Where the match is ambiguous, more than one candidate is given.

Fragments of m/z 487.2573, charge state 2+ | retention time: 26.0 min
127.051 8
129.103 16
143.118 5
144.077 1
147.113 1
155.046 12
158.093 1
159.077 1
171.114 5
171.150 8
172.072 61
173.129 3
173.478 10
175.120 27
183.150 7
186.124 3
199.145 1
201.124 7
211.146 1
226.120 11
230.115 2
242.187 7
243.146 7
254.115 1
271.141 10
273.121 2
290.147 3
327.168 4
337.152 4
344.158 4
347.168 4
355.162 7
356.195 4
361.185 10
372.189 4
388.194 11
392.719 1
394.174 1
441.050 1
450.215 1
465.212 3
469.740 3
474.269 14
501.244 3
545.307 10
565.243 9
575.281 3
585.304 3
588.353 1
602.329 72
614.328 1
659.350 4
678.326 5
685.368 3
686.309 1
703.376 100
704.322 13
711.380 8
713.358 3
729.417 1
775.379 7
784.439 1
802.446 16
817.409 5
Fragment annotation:
a2 144.077
b2-17 155.046
y1-17 158.093
internal TG 159.077
b2 172.072
internal VT-28 173.129
y1 175.120
internal VT 201.124
internal TGA 230.115
a3 243.146
b3-17 254.115
b3 271.141
y2-17 273.121
y2 290.147
y3-17 344.158
b4-17 355.162
y3 361.185
b4 372.189
y8-18(2+) 392.719
y4 474.269
y5 545.307
y6-17 585.304
y6 602.329
y7-18 685.368
y7 703.376
y8-18 784.439
y8 802.446
Assignment: GNVTGALADR
How sure: very strong
Close rivals: none
Formula: C39H68N14O15
Precursor error: +1.2 ppm
Source protein: Iron-sulfur cluster-binding protein (DVU_1782, Q72B56)
Neutral mass: 972.500 Da
Order not shown by the fragments: G1-N2

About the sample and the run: The sample was sourced from Nitratidesulfovibrio vulgaris str. Hildenborough. Conditions of this sample: strain: Hildenborough DSM 644; material: whole cell pellet; treatment: no sulfamethoxazole; dose: 0 µM; medium: hydrogen, acetate, sulfate; time: day 31, late stationary phase; extract: tryptic digest of crude extract. Proteins were subjected to digestion with trypsin. Instrument: Orbitrap Fusion; fragmentation: HCD.